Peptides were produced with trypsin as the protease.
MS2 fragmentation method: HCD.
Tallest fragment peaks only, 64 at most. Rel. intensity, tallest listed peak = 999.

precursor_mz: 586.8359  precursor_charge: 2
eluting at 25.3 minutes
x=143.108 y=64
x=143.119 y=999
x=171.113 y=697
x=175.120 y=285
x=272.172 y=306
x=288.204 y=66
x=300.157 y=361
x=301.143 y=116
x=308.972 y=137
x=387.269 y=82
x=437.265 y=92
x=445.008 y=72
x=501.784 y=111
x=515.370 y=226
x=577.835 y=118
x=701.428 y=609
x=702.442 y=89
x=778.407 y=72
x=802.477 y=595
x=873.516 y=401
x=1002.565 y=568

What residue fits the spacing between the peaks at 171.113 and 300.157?
The interval measures 129.044 and matches glutamate (E), residue mass 129.043.

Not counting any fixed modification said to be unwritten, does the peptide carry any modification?
Modifications to report: none.

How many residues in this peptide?
Length: 11 residues.

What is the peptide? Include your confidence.
AVEATGEKVLR
Match confidence: very high
Alternatives: none found

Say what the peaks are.
143.119 (a2); 171.113 (b2); 175.120 (y1); 288.204 (y2); 300.157 (b3); 387.269 (y3); 437.265 (y8^2); 501.784 (y9^2); 515.370 (y4); 577.835 (parent-H2O^2); 701.428 (y6); 802.477 (y7); 873.516 (y8); 1002.565 (y9)

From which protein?
Protein UXT (UXT, Q9UBK9), residues 9 to 19.

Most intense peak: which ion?
Assignment for m/z 143.119: a2, i.e. the first 2 residues (AV), charge 1+, minus CO.